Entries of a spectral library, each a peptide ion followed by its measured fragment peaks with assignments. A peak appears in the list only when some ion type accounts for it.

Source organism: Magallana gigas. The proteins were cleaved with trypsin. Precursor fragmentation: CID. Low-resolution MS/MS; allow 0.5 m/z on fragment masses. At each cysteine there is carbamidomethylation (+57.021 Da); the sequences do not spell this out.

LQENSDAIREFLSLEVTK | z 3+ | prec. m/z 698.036
242.2, 8 [b2]
611.5, 4 [y10++]
652.3, 2 [b11++]
654.8, 9 [y17-H2O+++ or y17-NH3+++]
668.0, 3 [y11++]
676.4, 6 [y6]
740.4, 3 [b7-H2O]
761.0, 6 [y13++]
789.5, 5 [y7]
804.6, 4 [y14++]
861.7, 16 [y15++]
917.3, 12 [y16-H2O++]
926.2, 100 [y16++]
990.1, 4 [y17++]
Confidence: 0.85
Next best: LQENSDALREFLSLEVTK (confidence 0.10)

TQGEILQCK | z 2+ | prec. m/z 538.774
230.1, 26 [b2]
307.2, 9 [y2]
416.3, 7 [b4]
424.5, 6 [y7++]
435.3, 11 [y3]
488.5, 6 [y8++]
501.4, 6 [a5]
511.4, 6 [b5-H2O]
530.0, 72 [p-H2O++]
548.3, 16 [y4]
624.4, 7 [b6-H2O]
642.4, 9 [b6]
661.4, 16 [y5]
662.4, 6 [y5 iso1]
790.4, 5 [y6]
847.5, 100 [y7]
848.5, 35 [y7 iso1]
Confidence: 0.99

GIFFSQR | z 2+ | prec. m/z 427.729
143.1, 14 [a2]
171.1, 15 [b2]
175.1, 3 [y1]
303.3, 3 [y2]
318.3, 19 [b3]
342.8, 82 [y5++]
390.3, 20 [y3]
399.3, 3 [y6++]
418.9, 74 [p-H2O++]
437.2, 3 [a4]
465.3, 11 [b4]
537.2, 44 [y4]
538.2, 9 [y4 iso1]
552.2, 6 [b5]
680.3, 4 [b6]
684.3, 100 [y5]
685.4, 22 [y5 iso1]
Confidence: 0.99

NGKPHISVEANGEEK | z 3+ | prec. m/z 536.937
324.4, 35 [b6++ or y6++]
367.9, 40 [b7++]
417.2, 21 [b8++]
481.9, 52 [y9++ or b9++]
499.2, 19 [y14+++]
516.3, 30 [b5-H2O]
517.3, 42 [b10++ or b5-NH3]
576.3, 23 [y5]
647.3, 76 [y6 or b6]
655.5, 100 [y12++]
667.5, 44 [b13++]
776.3, 73 [y7]
777.3, 23 [y7 iso1]
875.4, 42 [y8]
962.4, 65 [y9]
963.4, 27 [y9 iso1]
Confidence: 0.99

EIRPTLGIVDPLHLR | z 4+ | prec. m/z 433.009
318.2, 7 [y5++]
340.8, 47 [y9+++]
346.8, 15 [b6-H2O++]
378.4, 9 [y10+++]
425.4, 57 [y3 or y7++]
510.4, 100 [y9++]
566.9, 3 [y10++]
579.3, 13 [b5-H2O]
692.4, 16 [b6-H2O]
749.4, 12 [b7-H2O]
Confidence: 0.99